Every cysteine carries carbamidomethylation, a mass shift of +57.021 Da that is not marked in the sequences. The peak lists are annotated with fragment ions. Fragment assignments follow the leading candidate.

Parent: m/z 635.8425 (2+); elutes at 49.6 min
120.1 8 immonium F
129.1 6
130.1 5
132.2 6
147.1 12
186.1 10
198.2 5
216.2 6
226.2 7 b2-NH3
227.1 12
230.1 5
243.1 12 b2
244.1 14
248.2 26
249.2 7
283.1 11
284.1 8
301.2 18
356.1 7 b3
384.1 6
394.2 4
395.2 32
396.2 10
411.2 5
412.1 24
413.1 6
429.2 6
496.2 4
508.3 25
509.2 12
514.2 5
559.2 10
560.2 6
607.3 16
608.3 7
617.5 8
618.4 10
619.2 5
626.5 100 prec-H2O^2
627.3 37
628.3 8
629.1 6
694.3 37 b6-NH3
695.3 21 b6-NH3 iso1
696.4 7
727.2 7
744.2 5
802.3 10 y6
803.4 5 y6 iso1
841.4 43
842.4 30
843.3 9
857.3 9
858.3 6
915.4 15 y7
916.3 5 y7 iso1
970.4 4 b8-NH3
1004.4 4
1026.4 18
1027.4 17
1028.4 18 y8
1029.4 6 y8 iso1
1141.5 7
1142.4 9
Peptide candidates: {"NQLIELEFEK[+8.0142]": 0.75, "EGTLREGVQPGK": 0.05}
The fragments do not clearly separate these candidates.

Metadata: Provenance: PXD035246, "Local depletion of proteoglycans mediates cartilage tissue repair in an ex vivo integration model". The sample material stems from Sus scrofa domesticus. Sample details: material: articular cartilage explant; medium: SILAC DMEM with 10% dialyzed FBS, heavy arginine and lysine. For digestion, trypsin was used. Acquisition details: instrument Orbitrap Fusion Lumos, fragmentation HCD. Fragments were measured at unit resolution, so match them within 0.5 m/z.